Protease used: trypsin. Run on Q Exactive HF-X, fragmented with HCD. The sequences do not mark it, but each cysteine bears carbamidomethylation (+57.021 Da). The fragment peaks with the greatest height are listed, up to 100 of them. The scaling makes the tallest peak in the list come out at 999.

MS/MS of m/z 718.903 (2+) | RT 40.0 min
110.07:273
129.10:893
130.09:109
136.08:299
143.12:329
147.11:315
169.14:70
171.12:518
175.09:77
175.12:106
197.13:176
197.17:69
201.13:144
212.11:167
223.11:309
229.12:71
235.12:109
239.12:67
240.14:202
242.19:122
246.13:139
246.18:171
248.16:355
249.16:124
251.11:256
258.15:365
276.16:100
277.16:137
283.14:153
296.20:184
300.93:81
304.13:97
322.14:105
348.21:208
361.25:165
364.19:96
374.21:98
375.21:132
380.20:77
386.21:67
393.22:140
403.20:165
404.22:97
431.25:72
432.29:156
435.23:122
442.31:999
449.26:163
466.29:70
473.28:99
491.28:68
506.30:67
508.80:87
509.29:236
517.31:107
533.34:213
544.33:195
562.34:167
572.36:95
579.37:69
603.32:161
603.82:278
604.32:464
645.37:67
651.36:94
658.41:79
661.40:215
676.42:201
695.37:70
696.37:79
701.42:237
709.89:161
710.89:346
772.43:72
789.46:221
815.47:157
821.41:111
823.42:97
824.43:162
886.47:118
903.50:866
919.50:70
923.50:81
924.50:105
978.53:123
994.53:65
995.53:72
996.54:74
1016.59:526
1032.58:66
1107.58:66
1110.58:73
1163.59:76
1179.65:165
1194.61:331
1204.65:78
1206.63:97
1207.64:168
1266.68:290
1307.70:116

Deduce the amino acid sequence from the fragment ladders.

The precursor sits at m/z 718.903 with charge 2+, so the neutral mass is 1435.791 Da.

Stepping through the y ions from the C-terminus, beginning from water plus a proton (19.018):
y1 147.11: +128.09 = K
y2 248.16: +101.05 = T
y3 361.25: +113.09 = L/I
y4 432.29: +71.04 = A
y5 533.34: +101.05 = T
y6 661.40: +128.06 = Q
y7 789.46: +128.06 = Q
y8 903.50: +114.04 = N
y9 1016.59: +113.09 = L/I
y10 1179.65: +163.06 = Y
y11 1266.68: +87.03 = S
What remains between the final y ion and the whole peptide (MH+)? 170.12 = a gap that fits A + V, or G + L/I (order open)

Take a proton (1.007) as the start and read the b series from the N-terminus:
b2 171.12: +170.11 = a gap that fits A + V, or G + L/I (order open)
b3 258.15: +87.03 = S

Putting the steps together: [gap 170.11]SYLNQQTALTK. This is not a full sequence. Read L as L or I.

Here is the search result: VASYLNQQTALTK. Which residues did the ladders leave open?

170.11 = VA (calculated 170.106)
The whole peptide comes to 1435.767 Da, against 1435.791 measured.

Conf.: high, 99%
Fragment ions:
y1-H2O	129.10
y8	903.50
y9	1016.59
b2	171.12
b3	258.15
y2	248.16
a2	143.12
y1	147.11
imm Y	136.08
y11	1266.68
y7	789.46
y6	661.40
y5	533.34
b3-H2O	240.14
b4-H2O	403.20
y3	361.25
y10	1179.65
precursor-H2O²⁺	709.89
y4	432.29
int(ASYL)	435.23
y8-NH3	886.47
y1-NH3	130.09
int(ASY)	322.14
int(ASY-H2O)	304.13
int(SYL)	364.19
y9²⁺	508.80
y7-NH3	772.43
Probably mixed in: KLSEYGLQLQEK, 2+, precursor 718.40. Ions: b2 242.19, y2 276.16, y4 517.31, y5 645.37, y7 815.47, b8 919.50, y8 978.53, b9 1032.58, y9 1107.58, y10 1194.61, y11 1307.70